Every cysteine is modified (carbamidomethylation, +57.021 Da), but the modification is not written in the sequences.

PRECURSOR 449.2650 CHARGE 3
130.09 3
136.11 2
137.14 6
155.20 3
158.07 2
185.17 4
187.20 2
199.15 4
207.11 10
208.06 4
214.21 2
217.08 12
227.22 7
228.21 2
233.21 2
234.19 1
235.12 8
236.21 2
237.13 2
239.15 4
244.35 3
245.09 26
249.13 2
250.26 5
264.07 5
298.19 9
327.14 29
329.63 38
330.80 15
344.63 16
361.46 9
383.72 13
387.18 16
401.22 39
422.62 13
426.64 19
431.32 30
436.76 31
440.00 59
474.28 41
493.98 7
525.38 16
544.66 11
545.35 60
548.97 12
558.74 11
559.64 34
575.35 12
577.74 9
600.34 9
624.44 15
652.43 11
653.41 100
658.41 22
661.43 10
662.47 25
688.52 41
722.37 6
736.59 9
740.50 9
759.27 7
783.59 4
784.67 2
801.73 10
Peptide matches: {"LK[Label:13C(6)15N(2)]PDLIIADSSR[Label:13C(6)15N(4)]": "99%"}
Mods: a heavy SILAC label on K2 and a heavy SILAC label on R12 | Chemical formula: C46[13C]12H102N10[15N]6O19 | Calculated monoisotopic mass: 1344.7732 Da | Precursor error: -0.0 ppm | Precursor neutral mass: 1344.773 Da
Explained peaks:
y1: 185.17
b2: 250.26
y6²⁺: 329.63
b7²⁺: 401.22
b8²⁺: 436.76
y4: 474.28
y5: 545.35
y10²⁺: 548.97
b5: 575.35
y6: 658.41
b6: 688.52
b7-H2O: 783.59
b7-H2O 13C: 784.67
b7: 801.73

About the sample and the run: organism=Staphylococcus aureus subsp. aureus str. Newman. Recorded for this sample: strain: Newman; material: cells; medium: chemically defined medium without methionine; treatment: methionine addition after methionine deprivation; dose: 10 mM methionine. Protein cleavage by trypsin. Low-resolution MS/MS; allow 0.5 m/z on fragment masses.